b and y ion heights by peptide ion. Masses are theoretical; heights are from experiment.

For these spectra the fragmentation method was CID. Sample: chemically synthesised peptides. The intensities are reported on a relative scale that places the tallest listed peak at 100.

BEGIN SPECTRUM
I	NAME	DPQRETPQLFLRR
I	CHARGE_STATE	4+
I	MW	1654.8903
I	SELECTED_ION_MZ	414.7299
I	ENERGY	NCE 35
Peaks
    213.0870 [1] = b2
    249.1270 [2] = b4^2
    313.6483 [4] = b5^2
    344.2101 [1] = y8^3
    364.1721 [29] = b6^2
    439.2580 [11] = y10^3
    465.2876 [100] = y7^2
    476.7278 [11] = b8^2
    481.9442 [27] = y11^3
    514.2950 [5] = y12^3
    515.8115 [8] = y8^2
    580.3328 [2] = y9^2
    626.2892 [2] = b5
    727.3369 [2] = b6
END SPECTRUM

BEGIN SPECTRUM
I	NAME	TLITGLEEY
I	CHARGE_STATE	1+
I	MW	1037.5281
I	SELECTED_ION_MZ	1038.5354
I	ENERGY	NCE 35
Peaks
    429.2708 [8] = b4
    440.1664 [3] = y3
    486.2922 [9] = b5
    553.2504 [4] = y4
    599.3763 [27] = b6
    610.2719 [7] = y5
    711.3196 [53] = y6
    728.4189 [44] = b7
    824.4036 [29] = y7
    857.4615 [100] = b8
END SPECTRUM

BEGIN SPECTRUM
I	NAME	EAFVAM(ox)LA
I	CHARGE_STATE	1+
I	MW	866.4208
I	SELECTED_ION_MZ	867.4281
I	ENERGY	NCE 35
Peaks
    350.1744 [6] = y3
    421.2115 [6] = y4
    447.2238 [1] = b4
    518.2609 [5] = b5
    520.2800 [6] = y5
    665.2963 [28] = b6
    667.3484 [10] = y6
    778.3804 [100] = b7
END SPECTRUM

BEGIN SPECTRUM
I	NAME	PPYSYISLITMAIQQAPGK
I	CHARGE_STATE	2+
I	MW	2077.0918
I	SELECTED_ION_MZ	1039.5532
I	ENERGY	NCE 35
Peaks
    301.1870 [30] = y3
    358.1761 [17] = b3
    372.2242 [25] = y4
    445.2082 [15] = b4
    472.2551 [5] = y9^2
    500.2827 [13] = y5
    579.3210 [1] = y11^2
    608.2715 [19] = b5
    628.3413 [20] = y6
    635.8630 [2] = y12^2
    679.3790 [2] = y13^2
    721.3555 [96] = b6
    741.4254 [33] = y7
    808.3876 [30] = b7
    812.4625 [73] = y8
    817.4528 [4] = y15^2
    921.4716 [66] = b8
    942.5004 [5] = y17^2
    943.5030 [36] = y9
    991.0268 [8] = y18^2
    1044.5507 [12] = y10
    1135.6034 [37] = b10
    1157.6348 [79] = y11
    1266.6439 [30] = b11
    1270.7188 [37] = y12
    1337.6810 [33] = b12
    1357.7509 [100] = y13
    1450.7650 [41] = b13
    1470.8348 [47] = y14
    1578.8236 [22] = b14
    1633.8982 [12] = y15
    1706.8822 [21] = b15
    1720.9302 [14] = y16
    1777.9193 [64] = b16
    1874.9720 [1] = b17
    1883.9935 [3] = y17
    1931.9935 [2] = b18
END SPECTRUM

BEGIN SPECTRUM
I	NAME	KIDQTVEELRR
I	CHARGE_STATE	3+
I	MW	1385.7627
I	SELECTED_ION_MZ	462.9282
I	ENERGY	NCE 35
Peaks
    175.1190 [1] = y1
    222.6557 [2] = y3^2
    357.2133 [2] = b3
    444.3041 [2] = y3
    451.7563 [3] = y7^2
    515.7856 [30] = y8^2
    573.3467 [74] = y4
    586.3195 [1] = b5
    606.8328 [2] = b10^2
    629.8411 [100] = y10^2
END SPECTRUM

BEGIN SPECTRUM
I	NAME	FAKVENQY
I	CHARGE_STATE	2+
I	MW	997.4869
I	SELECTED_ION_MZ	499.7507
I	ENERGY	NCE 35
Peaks
    182.0812 [56] = y1
    219.1128 [23] = b2
    310.1397 [10] = y2
    345.1845 [4] = b6^2
    347.2078 [12] = b3
    390.6980 [4] = y6^2
    409.2138 [100] = b7^2
    424.1827 [35] = y3
    426.2165 [4] = y7^2
    446.2762 [12] = b4
    553.2253 [4] = y4
    575.3188 [52] = b5
    652.2937 [21] = y5
    689.3617 [21] = b6
    780.3887 [44] = y6
    817.4203 [92] = b7
    851.4258 [6] = y7
END SPECTRUM